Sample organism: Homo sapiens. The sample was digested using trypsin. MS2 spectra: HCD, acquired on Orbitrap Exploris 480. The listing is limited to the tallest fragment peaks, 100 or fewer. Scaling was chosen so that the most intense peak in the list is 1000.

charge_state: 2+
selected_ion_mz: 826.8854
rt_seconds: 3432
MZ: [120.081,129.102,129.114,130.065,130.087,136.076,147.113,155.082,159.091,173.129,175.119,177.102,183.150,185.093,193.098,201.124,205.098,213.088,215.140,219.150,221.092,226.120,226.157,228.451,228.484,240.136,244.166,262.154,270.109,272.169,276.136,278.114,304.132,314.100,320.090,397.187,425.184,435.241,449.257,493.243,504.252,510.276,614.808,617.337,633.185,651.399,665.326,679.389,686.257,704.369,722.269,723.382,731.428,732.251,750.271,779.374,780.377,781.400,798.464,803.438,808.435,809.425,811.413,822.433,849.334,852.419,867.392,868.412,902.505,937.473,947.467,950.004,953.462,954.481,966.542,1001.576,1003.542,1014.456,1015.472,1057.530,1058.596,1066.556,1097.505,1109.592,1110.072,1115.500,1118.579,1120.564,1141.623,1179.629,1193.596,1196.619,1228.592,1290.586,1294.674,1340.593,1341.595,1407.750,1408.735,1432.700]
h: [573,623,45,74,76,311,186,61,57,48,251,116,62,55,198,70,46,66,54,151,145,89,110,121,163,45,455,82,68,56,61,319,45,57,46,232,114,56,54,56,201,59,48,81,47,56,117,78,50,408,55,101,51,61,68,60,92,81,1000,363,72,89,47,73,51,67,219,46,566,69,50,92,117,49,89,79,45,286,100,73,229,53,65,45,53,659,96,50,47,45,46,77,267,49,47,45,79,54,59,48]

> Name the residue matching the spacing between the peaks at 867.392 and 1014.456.
Gap of 147.064 observed, consistent with residue mass 147.068 for phenylalanine (F).

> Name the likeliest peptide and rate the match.
GYGFITFSDSECAKK, probability 99%

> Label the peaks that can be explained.
147.11 [y_1]; 449.26 [y_4]; 665.33 [y_6]; 867.39 [y_8]; 1014.46 [y_9]; 1115.50 [y_10]; 1228.59 [y_11]; 614.81 [y_11^2]; 1432.70 [y_13]; 221.09 [b_2]; 278.11 [b_3]; 425.18 [b_4]; 129.10 [y_1-18]; 130.09 [y_1-17]; 1097.51 [y_10-18]; 193.10 [a_2]; 397.19 [a_4]; 320.09 [internal SEC]; 120.08 [F immonium]; 136.08 [Y immonium]

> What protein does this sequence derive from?
RNA-binding protein 39 (RBM39, Q14498), residues 292 to 306.

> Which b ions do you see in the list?
b2, b3 and b4.

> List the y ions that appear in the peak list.
y1, y4, y6, y8, y9, y10, y11 and y13.